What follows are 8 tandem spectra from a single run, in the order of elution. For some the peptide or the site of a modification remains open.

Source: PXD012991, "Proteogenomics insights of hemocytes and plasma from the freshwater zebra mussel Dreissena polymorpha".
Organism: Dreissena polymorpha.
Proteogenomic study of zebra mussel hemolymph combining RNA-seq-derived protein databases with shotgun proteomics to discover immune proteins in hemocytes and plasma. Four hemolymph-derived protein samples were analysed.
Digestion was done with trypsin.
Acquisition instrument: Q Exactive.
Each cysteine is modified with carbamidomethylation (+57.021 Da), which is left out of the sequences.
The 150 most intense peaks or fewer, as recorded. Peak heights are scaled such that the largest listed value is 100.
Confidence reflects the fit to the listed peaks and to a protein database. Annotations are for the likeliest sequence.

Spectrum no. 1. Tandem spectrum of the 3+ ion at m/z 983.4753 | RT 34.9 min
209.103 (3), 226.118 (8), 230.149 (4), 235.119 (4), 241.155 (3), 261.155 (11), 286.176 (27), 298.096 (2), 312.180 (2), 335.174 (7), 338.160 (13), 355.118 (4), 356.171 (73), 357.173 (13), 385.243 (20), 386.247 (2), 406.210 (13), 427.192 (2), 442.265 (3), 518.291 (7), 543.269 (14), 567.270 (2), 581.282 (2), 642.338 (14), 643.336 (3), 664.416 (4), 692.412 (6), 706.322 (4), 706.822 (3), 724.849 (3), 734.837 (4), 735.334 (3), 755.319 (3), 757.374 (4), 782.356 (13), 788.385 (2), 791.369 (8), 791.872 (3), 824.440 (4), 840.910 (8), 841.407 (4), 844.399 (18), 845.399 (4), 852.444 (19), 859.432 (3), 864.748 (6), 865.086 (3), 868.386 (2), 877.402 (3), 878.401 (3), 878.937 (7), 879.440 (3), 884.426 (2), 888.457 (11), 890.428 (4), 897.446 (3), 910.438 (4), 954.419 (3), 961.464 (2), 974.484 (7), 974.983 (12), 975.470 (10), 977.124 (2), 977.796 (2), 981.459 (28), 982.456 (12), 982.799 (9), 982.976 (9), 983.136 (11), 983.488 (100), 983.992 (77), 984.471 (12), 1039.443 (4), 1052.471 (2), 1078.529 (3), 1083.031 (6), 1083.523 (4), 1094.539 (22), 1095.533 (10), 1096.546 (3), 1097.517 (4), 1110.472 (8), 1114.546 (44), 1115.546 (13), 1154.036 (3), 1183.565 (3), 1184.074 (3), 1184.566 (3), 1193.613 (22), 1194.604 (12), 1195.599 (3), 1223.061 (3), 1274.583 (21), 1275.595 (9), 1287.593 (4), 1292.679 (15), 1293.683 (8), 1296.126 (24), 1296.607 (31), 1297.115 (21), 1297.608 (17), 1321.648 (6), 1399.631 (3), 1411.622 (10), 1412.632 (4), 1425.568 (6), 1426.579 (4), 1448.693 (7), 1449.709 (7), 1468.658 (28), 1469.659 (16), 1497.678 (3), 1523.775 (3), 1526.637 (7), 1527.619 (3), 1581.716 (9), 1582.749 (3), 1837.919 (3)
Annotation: 209.10 -> internal AH; 226.12 -> internal PQ; 230.15 -> internal TK; 235.12 -> internal HP; 335.17 -> y3; 338.16 -> b3-H2O; 356.17 -> b3; 357.17 -> b3 iso1; 406.21 -> y4; 427.19 -> internal PQGGS; 543.27 -> y5; 581.28 -> b5; 642.34 -> y6; 643.34 -> y6 iso1; 755.32 -> b15-NH3^2; 757.37 -> y7; 782.36 -> b8; 844.40 -> y8; 845.40 -> y8 iso1; 868.39 -> b17-H2O^2; 877.40 -> b17^2; 974.48 -> b19-H2O^2; 974.98 -> b19-H2O^2 iso1; 977.12 -> parent-NH3^3; 981.46 -> y9; 982.46 -> y9 iso1; 982.80 -> parent^3; 983.14 -> parent^3 iso1; 1039.44 -> b10; 1083.03 -> y20^2; 1094.54 -> y10; 1095.53 -> y10 iso1; 1096.55 -> y10 iso2; 1110.47 -> b11; 1183.57 -> y23^2; 1184.07 -> y23^2 iso1; 1184.57 -> y23^2 iso2; 1193.61 -> y11; 1287.59 -> y25-NH3^2; 1292.68 -> y12; 1293.68 -> y12 iso1; 1296.13 -> y25^2; 1425.57 -> b14; 1426.58 -> b14 iso1; 1526.64 -> b15
Candidate peptides:
  FAHPQGGSPCAGEETKVVLHSDVHAGMK at M+2 (near certain)
Molecular formula: C126H196N38O40S2
Theoretical neutral mass: 2945.3912 Da
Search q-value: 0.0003
Protein: Uncharacterized protein (DPMN_089093, A0A9D4KVR5)
Protein's organism: Dreissena polymorpha
Neutral mass: 2947.404 Da (M+2 peak)

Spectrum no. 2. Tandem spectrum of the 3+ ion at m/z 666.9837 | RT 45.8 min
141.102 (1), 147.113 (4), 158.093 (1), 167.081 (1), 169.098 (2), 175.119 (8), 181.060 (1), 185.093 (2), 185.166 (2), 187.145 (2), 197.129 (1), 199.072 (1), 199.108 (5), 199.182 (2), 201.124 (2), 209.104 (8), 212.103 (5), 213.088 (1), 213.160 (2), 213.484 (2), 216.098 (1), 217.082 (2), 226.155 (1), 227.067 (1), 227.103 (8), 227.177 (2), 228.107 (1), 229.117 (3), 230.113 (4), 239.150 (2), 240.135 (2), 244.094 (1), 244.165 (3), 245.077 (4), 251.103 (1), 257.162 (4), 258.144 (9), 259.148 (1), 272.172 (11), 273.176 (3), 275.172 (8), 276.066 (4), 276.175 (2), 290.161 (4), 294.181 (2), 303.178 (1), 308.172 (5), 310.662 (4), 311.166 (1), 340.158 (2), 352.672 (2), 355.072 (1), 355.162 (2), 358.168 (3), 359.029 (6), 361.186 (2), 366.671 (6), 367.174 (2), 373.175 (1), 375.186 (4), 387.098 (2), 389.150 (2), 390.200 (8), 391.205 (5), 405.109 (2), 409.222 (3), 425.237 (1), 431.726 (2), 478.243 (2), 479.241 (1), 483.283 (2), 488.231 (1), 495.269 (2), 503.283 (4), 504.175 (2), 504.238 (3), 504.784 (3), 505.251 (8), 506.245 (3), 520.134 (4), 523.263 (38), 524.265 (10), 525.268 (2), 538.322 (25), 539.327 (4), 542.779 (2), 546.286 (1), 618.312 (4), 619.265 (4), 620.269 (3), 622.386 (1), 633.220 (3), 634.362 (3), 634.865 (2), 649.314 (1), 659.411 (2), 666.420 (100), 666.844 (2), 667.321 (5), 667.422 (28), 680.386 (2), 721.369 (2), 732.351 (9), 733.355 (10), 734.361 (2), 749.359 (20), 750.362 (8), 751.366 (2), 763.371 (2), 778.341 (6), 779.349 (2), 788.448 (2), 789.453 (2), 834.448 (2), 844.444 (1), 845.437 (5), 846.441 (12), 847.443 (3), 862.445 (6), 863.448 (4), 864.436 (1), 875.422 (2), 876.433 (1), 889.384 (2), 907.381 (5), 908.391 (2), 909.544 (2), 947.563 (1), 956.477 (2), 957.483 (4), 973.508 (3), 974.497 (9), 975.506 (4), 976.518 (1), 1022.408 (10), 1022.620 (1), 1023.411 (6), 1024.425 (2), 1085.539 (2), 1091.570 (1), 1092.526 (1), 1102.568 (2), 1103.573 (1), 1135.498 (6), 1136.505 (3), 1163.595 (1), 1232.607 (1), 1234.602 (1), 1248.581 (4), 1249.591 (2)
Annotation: 147.11 -> y1; 199.11 -> internal PE-CO; 199.18 -> internal LL-CO; 201.12 -> internal VT; 209.10 -> b2; 212.10 -> internal NP; 216.10 -> internal TN; 217.08 -> internal DE-CO; 227.07 -> internal DE-H2O; 227.10 -> internal PE; 227.18 -> internal LL; 228.11 -> internal PE iso1; 229.12 -> internal LD; 244.09 -> internal DQ; 245.08 -> internal DE; 257.16 -> y2-H2O; 258.14 -> y2-NH3; 259.15 -> y2-NH3 iso1; 275.17 -> y2; 276.07 -> internal CD; 276.18 -> y2 iso1; 290.16 -> b3-H2O; 308.17 -> b3; 310.66 -> b6^2; 311.17 -> b6^2 iso1; 366.67 -> b7-NH3^2; 367.17 -> b7-NH3^2 iso1; 373.18 -> y3-NH3; 375.19 -> b7^2; 387.10 -> internal DEC-H2O; 389.15 -> internal CDI; 390.20 -> y3; 405.11 -> internal DEC; 409.22 -> b4; 431.73 -> b8^2; 495.27 -> a5; 503.28 -> y4; 504.18 -> internal CDID; 505.25 -> b5-H2O; 520.13 -> internal DECD; 523.26 -> b5; 524.27 -> b5 iso1; 525.27 -> b5 iso2; 618.31 -> y5; 721.37 -> a7; 749.36 -> b7; 750.36 -> b7 iso1; 751.37 -> b7 iso2; 778.34 -> y6; 779.35 -> y6 iso1; 834.45 -> a8; 862.45 -> b8; 863.45 -> b8 iso1; 907.38 -> y7; 908.39 -> y7 iso1; 1022.41 -> y8; 1023.41 -> y8 iso1; 1135.50 -> y9; 1136.51 -> y9 iso1; 1248.58 -> y10; 1249.59 -> y10 iso1
Candidate peptides:
  HAVTNPELLDECDIDQK at M+2 (near certain)
Molecular formula: C83H133N23O32S
Theoretical neutral mass: 1995.9208 Da
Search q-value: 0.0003
Protein: Eukaryotic translation initiation factor 2 subunit 1 (DPMN_091790, A0A9D4R116)
Protein's organism: Dreissena polymorpha
Neutral mass: 1997.929 Da (M+2 peak)

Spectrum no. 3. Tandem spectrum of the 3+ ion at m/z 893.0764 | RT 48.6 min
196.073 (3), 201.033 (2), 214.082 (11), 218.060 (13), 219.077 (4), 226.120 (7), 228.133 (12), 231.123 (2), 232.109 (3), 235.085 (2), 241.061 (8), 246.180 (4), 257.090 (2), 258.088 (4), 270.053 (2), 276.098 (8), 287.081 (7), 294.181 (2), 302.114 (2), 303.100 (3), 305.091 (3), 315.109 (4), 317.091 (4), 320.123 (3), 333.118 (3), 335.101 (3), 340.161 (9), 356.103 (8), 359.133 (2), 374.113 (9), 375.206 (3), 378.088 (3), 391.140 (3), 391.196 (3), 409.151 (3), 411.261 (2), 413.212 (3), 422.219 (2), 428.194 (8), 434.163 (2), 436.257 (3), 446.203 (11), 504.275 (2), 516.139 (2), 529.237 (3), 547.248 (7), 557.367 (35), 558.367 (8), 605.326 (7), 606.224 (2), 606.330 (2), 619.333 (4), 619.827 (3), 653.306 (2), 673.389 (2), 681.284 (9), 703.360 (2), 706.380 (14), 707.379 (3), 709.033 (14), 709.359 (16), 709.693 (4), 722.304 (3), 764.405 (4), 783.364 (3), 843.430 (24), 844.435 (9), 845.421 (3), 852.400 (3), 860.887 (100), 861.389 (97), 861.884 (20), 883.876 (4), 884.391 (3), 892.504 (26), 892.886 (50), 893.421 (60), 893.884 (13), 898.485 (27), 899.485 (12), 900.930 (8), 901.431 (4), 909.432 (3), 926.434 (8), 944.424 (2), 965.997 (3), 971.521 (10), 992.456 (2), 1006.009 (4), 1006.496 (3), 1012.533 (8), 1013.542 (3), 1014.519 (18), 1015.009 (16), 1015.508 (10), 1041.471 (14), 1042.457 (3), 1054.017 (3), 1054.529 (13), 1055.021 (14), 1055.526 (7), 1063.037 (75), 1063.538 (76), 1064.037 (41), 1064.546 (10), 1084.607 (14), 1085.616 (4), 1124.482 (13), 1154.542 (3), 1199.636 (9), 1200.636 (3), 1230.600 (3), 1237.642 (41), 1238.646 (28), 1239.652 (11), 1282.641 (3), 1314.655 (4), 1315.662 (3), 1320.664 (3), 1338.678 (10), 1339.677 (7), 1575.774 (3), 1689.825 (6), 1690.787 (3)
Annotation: 218.06 -> b2; 287.08 -> b3-H2O; 305.09 -> b3; 317.09 -> internal CSS-H2O; 335.10 -> internal CSS; 340.16 -> internal HTT; 374.11 -> b4-H2O; 391.20 -> y3; 413.21 -> y7-H2O^2; 422.22 -> y7^2; 436.26 -> internal PPLQ; 504.28 -> y4; 605.33 -> y5; 606.33 -> y5 iso1; 706.38 -> y6; 707.38 -> y6 iso1; 843.43 -> y7; 844.44 -> y7 iso1; 845.42 -> y14^2; 900.93 -> y15-NH3^2; 901.43 -> y15-NH3^2 iso1; 909.43 -> y15^2; 966.00 -> y16^2; 971.52 -> y8; 1006.01 -> y17-NH3^2; 1014.52 -> y17^2; 1054.02 -> y18-H2O^2; 1054.53 -> y18-NH3^2; 1055.02 -> y18-NH3^2 iso1; 1055.53 -> y18-NH3^2 iso2; 1063.04 -> y18^2; 1063.54 -> y18^2 iso1; 1064.04 -> y18^2 iso2; 1064.55 -> y18^2 iso3; 1084.61 -> y9; 1085.62 -> y9 iso1; 1199.64 -> y10; 1200.64 -> y10 iso1; 1314.66 -> y11; 1315.66 -> y11 iso1; 1575.77 -> y13; 1689.83 -> y14
Candidate peptides:
  GCSSCPPLQNNFDDIKHTTLSER at M+1 (near certain)
Molecular formula: C110H174N34O40S2
Theoretical neutral mass: 2675.2068 Da
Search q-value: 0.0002
Protein: Dihydropyrimidine dehydrogenase [NADP(+)] (DPMN_064055, A0A9D4CCY5)
Protein's organism: Dreissena polymorpha
Neutral mass: 2676.207 Da (M+1 peak)

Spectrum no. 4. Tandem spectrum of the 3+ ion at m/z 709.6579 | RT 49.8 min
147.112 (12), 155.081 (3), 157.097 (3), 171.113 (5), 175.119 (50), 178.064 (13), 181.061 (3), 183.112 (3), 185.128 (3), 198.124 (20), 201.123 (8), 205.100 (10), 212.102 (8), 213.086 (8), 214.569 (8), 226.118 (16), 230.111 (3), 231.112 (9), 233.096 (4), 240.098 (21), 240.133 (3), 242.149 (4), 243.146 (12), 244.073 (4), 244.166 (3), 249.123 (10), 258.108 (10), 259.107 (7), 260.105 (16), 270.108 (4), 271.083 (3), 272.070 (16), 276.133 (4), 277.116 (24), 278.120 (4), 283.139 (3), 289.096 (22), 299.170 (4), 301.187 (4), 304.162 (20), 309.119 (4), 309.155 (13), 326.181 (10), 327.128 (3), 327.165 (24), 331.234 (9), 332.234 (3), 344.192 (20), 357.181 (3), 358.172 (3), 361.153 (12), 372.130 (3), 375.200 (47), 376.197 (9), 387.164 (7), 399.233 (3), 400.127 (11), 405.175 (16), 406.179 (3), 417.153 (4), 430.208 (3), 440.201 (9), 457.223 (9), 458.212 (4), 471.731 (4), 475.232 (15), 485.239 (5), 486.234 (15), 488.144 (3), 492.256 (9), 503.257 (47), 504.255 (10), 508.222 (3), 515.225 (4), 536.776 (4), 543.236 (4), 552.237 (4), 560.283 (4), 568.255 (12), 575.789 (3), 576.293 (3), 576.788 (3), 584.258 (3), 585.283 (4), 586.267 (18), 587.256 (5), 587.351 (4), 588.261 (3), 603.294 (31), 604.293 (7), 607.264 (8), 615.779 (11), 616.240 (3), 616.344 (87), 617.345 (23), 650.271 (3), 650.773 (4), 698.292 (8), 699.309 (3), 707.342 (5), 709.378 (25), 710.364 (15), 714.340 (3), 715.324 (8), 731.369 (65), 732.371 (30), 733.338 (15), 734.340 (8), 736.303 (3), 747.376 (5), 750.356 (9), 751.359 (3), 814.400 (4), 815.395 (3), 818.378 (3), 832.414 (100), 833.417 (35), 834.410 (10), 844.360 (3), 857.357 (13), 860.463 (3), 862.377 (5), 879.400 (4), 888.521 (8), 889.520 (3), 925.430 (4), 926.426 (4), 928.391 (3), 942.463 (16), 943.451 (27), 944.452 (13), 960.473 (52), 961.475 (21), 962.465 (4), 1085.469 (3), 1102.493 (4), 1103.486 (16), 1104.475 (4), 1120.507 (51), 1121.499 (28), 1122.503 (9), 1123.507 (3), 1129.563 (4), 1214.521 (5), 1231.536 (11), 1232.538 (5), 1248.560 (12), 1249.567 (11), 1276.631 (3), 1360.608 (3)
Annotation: 175.12 -> y1; 205.10 -> internal TM-CO; 212.10 -> internal QT-H2O; 226.12 -> b2-NH3; 230.11 -> internal QT; 233.10 -> internal TM; 240.10 -> internal EQ-H2O; 242.15 -> internal LQ; 243.15 -> b2; 249.12 -> internal FE-CO; 258.11 -> internal EQ; 259.11 -> internal FE-H2O; 260.11 -> internal MQ; 276.13 -> internal QF; 277.12 -> internal FE; 278.12 -> internal FE iso1; 289.10 -> internal QC; 304.16 -> y2; 326.18 -> b3-H2O; 327.17 -> b3-NH3; 344.19 -> b3; 357.18 -> y6-H2O^2; 358.17 -> y3-NH3; 361.15 -> internal TMQ; 375.20 -> y3; 387.16 -> internal QFE-H2O; 405.18 -> internal QFE; 406.18 -> internal QFE iso1; 417.15 -> internal QCQ; 440.20 -> b7^2; 457.22 -> b4-H2O; 458.21 -> b4-NH3; 471.73 -> y8-H2O^2; 475.23 -> b4; 485.24 -> y4-H2O; 486.23 -> y4-NH3; 503.26 -> y4; 508.22 -> internal TMQF; 552.24 -> y9-NH3^2; 584.26 -> b9^2; 585.28 -> b5-H2O; 586.27 -> b5-NH3; 603.29 -> b5; 604.29 -> b5 iso1; 615.78 -> y10-H2O^2; 616.34 -> y5; 617.35 -> y5 iso1; 714.34 -> y6-NH3; 731.37 -> y6; 732.37 -> y6 iso1; 733.34 -> b6-NH3; 734.34 -> b6-NH3 iso1; 750.36 -> b6; 751.36 -> b6 iso1; 814.40 -> y7-H2O; 832.41 -> y7; 833.42 -> y7 iso1; 862.38 -> b7-NH3; 879.40 -> b7; 942.46 -> y8-H2O; 943.45 -> y8-NH3; 944.45 -> y8-NH3 iso1; 960.47 -> y8; 961.48 -> y8 iso1; 1102.49 -> y9-H2O; 1103.49 -> y9-NH3; 1120.51 -> y9; 1231.54 -> y10-NH3; 1232.54 -> y10-NH3 iso1; 1248.56 -> y10; 1249.57 -> y10 iso1
Candidate peptides:
  K[Carbamyl]ATMQFEQCQTDLQAER (toss-up)
  [Carbamyl]-KATMQFEQCQTDLQAER (long shot)
Protein: Myosin motor domain-containing protein (DPMN_026642, A0A9D4RDQ0)
Protein's organism: Dreissena polymorpha
Neutral mass: 2125.952 Da

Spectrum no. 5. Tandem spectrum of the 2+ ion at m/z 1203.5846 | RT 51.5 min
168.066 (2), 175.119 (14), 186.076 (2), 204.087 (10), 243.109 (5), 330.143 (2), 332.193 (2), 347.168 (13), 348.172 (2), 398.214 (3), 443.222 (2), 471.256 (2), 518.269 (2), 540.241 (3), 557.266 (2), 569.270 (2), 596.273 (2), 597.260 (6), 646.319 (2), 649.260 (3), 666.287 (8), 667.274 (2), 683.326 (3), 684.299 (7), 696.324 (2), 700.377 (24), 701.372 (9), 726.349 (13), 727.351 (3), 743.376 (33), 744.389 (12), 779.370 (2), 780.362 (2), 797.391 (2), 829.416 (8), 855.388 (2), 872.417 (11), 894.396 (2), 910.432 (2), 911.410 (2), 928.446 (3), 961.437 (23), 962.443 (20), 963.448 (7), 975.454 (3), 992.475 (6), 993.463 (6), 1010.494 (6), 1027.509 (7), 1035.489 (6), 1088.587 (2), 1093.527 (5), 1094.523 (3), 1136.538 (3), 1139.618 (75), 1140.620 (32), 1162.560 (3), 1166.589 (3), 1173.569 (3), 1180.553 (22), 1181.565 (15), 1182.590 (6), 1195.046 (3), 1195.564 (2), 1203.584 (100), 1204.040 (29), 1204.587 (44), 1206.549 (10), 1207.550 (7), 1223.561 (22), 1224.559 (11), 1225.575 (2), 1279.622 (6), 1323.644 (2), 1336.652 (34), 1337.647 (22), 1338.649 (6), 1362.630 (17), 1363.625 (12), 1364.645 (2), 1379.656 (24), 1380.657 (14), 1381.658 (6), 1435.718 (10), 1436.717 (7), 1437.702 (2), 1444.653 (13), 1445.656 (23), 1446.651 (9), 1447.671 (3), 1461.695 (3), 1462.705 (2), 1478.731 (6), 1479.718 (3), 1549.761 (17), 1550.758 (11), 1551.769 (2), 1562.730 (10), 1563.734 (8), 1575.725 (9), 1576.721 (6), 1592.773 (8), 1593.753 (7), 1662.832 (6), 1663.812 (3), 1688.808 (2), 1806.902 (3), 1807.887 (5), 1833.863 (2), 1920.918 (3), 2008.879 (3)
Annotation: 175.12 -> y1; 330.14 -> y3-NH3; 347.17 -> y3; 348.17 -> y3 iso1; 443.22 -> b4; 518.27 -> y4; 540.24 -> b5-NH3; 557.27 -> b5; 569.27 -> internal PQK[Carbamyl]GD; 596.27 -> b6-H2O; 597.26 -> b6-NH3; 646.32 -> y5; 684.30 -> b7-NH3; 726.35 -> y6-NH3; 727.35 -> y6-NH3 iso1; 743.38 -> y6; 797.39 -> b8-NH3; 855.39 -> y7-NH3; 872.42 -> y7; 910.43 -> b9-H2O; 911.41 -> b9-NH3; 928.45 -> b9; 1010.49 -> b10-NH3; 1027.51 -> b10; 1035.49 -> y8; 1136.54 -> y9; 1166.59 -> b12-NH3; 1203.58 -> parent^2; 1206.55 -> y10-NH3; 1207.55 -> y10-NH3 iso1; 1223.56 -> y10; 1224.56 -> y10 iso1; 1362.63 -> y12-NH3; 1363.63 -> y12-NH3 iso1; 1379.66 -> y12; 1380.66 -> y12 iso1; 1381.66 -> y12 iso2; 1461.70 -> y13-NH3; 1462.71 -> y13-NH3 iso1; 1478.73 -> y13; 1575.73 -> y14-NH3; 1576.72 -> y14-NH3 iso1; 1592.77 -> y14; 1663.81 -> b16; 1688.81 -> y15-NH3
Candidate peptides:
  ISNQNGSLNVGVSTYEPQK[Carbamyl]GDR (very likely)
Molecular formula: C99H160N32O38
Theoretical neutral mass: 2405.1571 Da
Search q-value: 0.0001
Protein: Transcobalamin-like C-terminal domain-containing protein (DPMN_089122, A0A9D4KVD0)
Protein's organism: Dreissena polymorpha
Neutral mass: 2405.155 Da

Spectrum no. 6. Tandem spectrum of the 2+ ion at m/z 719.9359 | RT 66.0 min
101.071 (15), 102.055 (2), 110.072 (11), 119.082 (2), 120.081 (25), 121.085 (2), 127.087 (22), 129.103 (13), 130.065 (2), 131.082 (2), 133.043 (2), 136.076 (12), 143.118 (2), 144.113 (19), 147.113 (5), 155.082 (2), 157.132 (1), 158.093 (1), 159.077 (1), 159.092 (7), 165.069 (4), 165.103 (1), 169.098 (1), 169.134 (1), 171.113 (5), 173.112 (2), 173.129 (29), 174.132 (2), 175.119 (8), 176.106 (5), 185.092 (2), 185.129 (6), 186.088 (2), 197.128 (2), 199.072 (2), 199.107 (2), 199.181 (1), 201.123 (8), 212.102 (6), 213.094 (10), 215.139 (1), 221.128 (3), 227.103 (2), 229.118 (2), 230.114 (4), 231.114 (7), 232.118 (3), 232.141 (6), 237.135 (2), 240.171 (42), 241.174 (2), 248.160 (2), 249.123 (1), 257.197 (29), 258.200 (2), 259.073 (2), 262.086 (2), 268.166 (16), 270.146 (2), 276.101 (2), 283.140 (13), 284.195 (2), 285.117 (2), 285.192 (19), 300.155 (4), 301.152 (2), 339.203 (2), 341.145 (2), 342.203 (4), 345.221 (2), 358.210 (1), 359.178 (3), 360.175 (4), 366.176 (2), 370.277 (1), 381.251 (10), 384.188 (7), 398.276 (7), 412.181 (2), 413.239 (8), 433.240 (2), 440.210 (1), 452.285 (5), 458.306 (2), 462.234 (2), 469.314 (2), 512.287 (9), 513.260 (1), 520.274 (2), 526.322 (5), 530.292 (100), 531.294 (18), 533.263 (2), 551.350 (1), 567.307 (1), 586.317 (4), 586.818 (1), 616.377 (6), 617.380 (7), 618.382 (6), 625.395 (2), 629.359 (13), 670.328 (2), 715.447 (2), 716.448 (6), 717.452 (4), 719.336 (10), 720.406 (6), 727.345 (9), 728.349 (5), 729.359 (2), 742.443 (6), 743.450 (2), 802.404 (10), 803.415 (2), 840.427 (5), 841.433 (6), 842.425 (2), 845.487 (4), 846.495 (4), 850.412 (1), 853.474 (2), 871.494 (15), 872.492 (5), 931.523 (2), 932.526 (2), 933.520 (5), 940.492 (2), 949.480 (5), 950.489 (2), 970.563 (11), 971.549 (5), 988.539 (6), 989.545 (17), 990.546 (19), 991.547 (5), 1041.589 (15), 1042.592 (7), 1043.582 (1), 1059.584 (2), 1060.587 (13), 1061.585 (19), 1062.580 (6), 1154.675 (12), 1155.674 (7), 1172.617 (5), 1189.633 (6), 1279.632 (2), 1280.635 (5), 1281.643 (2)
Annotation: 101.07 -> Q immonium; 102.06 -> E immonium; 129.10 -> y1-H2O; 144.11 -> a1; 147.11 -> y1; 248.16 -> y2; 257.20 -> a2; 258.20 -> a2 iso1; 268.17 -> b2-NH3; 283.14 -> internal PGQ; 284.20 -> internal IAV; 285.19 -> b2; 300.16 -> internal AVE; 342.20 -> internal VEL; 358.21 -> y3-H2O; 370.28 -> a3; 381.25 -> b3-NH3; 384.19 -> internal PGQT; 398.28 -> b3; 413.24 -> internal IAVE; 433.24 -> y4; 452.29 -> b4-NH3; 469.31 -> b4; 512.29 -> y5-H2O; 513.26 -> y5-NH3; 530.29 -> y5; 531.29 -> y5 iso1; 551.35 -> b5-NH3; 629.36 -> y6; 742.44 -> y7; 743.45 -> y7 iso1; 853.47 -> y8-H2O; 871.49 -> y8; 872.49 -> y8 iso1; 970.56 -> y9; 1041.59 -> y10; 1042.59 -> y10 iso1; 1154.68 -> y11; 1155.67 -> y11 iso1
Candidate peptides:
  K[Carbamyl]IIAVELVPGQTK (very likely)
Molecular formula: C65H115N17O19
Theoretical neutral mass: 1437.8555 Da
Protein: Transglutaminase-like domain-containing protein (DPMN_169876, A0A9D4DXB5)
Protein's organism: Dreissena polymorpha
Neutral mass: 1437.857 Da

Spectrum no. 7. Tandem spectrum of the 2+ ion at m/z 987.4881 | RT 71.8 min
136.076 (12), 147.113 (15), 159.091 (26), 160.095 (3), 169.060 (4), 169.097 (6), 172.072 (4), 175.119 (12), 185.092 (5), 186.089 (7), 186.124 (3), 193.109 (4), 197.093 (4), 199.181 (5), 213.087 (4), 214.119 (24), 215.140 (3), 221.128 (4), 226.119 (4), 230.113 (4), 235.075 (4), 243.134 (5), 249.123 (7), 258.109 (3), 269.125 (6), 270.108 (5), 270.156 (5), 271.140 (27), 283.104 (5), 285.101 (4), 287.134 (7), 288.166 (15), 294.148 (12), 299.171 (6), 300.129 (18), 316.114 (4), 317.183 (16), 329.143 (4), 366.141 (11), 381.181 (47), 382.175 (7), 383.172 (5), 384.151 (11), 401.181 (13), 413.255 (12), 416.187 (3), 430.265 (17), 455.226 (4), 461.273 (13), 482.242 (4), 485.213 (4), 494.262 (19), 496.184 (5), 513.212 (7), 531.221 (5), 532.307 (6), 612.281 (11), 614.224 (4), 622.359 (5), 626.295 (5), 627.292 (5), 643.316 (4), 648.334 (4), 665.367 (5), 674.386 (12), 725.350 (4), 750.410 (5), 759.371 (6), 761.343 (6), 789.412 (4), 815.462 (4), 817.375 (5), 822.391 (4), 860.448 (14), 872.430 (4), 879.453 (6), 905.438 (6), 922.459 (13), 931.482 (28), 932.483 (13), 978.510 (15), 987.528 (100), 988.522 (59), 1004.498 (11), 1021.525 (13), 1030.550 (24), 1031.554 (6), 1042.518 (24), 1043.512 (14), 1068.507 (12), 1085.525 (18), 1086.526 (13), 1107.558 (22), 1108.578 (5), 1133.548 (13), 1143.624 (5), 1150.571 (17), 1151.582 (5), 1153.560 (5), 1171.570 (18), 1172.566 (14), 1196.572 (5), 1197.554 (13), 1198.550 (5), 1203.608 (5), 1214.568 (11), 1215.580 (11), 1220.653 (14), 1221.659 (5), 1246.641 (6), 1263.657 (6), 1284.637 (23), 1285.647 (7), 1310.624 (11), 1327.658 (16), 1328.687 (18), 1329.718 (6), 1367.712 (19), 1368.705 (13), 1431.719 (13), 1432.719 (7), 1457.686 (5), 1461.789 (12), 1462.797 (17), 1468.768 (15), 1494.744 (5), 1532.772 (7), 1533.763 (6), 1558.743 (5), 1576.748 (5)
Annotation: none made
Candidate peptides: none found
Neutral mass: 1972.962 Da

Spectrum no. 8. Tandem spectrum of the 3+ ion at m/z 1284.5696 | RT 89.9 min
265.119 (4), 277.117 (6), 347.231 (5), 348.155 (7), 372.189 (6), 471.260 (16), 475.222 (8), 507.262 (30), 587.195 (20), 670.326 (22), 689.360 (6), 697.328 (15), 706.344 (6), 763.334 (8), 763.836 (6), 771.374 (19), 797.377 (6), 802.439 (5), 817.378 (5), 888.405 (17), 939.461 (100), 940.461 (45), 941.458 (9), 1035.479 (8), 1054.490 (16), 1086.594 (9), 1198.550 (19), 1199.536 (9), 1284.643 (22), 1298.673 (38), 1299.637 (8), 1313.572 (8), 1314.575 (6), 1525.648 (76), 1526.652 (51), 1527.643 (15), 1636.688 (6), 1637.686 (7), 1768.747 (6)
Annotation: 265.12 -> internal TY; 277.12 -> internal FE; 347.23 -> y3; 348.16 -> internal AFE; 372.19 -> b4; 471.26 -> b5; 507.26 -> y4; 587.20 -> internal PDDGSD; 670.33 -> y5; 763.33 -> y14^2; 763.84 -> y14^2 iso1; 771.37 -> y6; 817.38 -> b7; 888.41 -> b8; 939.46 -> y8; 940.46 -> y8 iso1; 941.46 -> y8 iso2; 1035.48 -> b9; 1054.49 -> y9; 1198.55 -> y11; 1313.57 -> y12; 1314.58 -> y12 iso1; 1525.65 -> y14; 1526.65 -> y14 iso1; 1527.64 -> y14 iso2; 1636.69 -> y15-NH3; 1637.69 -> y15-NH3 iso1; 1768.75 -> y16
Candidate peptides:
  VASNVCWAFSSLAEAAFEAADQPDDGSDPATYCLSK at M+1 (very likely)
Molecular formula: C166H244N42O60S2
Theoretical neutral mass: 3849.6774 Da
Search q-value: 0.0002
Protein: Importin N-terminal domain-containing protein (DPMN_172139, A0A9D4IFS8)
Protein's organism: Dreissena polymorpha
Neutral mass: 3850.687 Da (M+1 peak)